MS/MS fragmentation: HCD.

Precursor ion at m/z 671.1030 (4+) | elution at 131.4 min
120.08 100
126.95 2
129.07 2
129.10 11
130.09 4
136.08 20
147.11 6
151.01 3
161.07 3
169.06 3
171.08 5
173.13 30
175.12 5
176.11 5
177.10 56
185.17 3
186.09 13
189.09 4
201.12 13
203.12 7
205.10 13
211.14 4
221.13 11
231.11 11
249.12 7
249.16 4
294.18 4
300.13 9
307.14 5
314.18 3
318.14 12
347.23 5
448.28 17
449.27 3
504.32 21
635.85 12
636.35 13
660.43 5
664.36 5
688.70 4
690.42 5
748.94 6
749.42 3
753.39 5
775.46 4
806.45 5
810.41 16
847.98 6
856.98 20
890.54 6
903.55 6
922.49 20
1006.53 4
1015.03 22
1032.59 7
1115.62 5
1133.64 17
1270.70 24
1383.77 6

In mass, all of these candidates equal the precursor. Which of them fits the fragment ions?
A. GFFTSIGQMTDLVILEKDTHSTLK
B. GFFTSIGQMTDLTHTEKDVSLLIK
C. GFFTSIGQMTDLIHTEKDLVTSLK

Answer: C
b and y ions matched to peaks: 9 for A, 8 for B and 17 for C.

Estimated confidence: confident, 99%
Assigned peaks: immonium F (120.08) | y1-H2O (129.10) | y1-NH3 (130.09) | y1 (147.11) | internal-TS-H2O (171.08) | internal-SI-CO (173.13) | a2 (177.10) | internal-GQ (186.09) | internal-TS (189.09) | internal-SI (201.12) | b2 (205.10) | internal-FT-CO (221.13) | internal-FT-H2O (231.11) | internal-FT (249.12) | y3 (347.23) | y4 (448.28) | y11²⁺ (635.85) | y11²⁺ isotope (636.35) | y6 (660.43) | y13²⁺ (748.94) | y7 (775.46) | y14²⁺ (806.45) | y15-H2O²⁺ (847.98) | y15²⁺ (856.98) | y8 (903.55) | y16²⁺ (922.49) | y18-NH3²⁺ (1006.53) | y18²⁺ (1015.03) | y9 (1032.59) | y10-H2O (1115.62) | y10 (1133.64) | y11 (1270.70) | y12 (1383.77)